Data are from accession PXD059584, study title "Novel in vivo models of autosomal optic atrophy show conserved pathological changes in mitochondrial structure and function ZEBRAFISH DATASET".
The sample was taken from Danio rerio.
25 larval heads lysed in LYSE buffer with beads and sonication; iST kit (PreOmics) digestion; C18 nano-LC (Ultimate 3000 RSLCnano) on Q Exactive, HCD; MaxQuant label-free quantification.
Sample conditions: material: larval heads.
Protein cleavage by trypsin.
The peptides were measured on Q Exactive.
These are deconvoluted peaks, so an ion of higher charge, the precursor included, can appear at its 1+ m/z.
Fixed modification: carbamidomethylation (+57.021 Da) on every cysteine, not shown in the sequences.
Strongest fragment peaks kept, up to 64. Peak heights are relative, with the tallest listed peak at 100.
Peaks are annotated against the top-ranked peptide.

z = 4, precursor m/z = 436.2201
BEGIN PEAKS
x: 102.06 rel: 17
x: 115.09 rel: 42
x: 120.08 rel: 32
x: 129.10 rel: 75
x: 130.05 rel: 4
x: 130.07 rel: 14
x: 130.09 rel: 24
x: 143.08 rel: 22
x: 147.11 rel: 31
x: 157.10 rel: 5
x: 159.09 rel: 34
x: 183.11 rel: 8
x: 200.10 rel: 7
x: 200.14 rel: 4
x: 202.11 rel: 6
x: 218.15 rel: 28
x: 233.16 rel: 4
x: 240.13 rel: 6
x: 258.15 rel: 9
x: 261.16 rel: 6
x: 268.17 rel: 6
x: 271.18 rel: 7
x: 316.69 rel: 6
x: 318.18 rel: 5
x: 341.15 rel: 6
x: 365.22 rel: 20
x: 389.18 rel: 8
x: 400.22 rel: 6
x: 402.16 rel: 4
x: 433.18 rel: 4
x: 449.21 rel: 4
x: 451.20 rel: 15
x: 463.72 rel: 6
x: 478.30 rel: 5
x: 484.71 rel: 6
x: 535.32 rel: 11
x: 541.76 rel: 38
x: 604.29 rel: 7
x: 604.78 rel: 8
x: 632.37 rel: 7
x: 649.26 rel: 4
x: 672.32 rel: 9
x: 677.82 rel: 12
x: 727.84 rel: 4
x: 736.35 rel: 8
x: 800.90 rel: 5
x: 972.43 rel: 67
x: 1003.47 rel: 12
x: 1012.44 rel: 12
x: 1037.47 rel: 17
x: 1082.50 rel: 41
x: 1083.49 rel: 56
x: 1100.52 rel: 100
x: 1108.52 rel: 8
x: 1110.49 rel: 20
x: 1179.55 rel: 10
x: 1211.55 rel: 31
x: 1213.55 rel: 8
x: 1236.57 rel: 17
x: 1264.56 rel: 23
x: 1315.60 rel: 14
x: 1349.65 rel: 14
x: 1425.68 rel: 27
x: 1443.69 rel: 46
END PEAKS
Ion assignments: no assignments
Best candidate: unidentified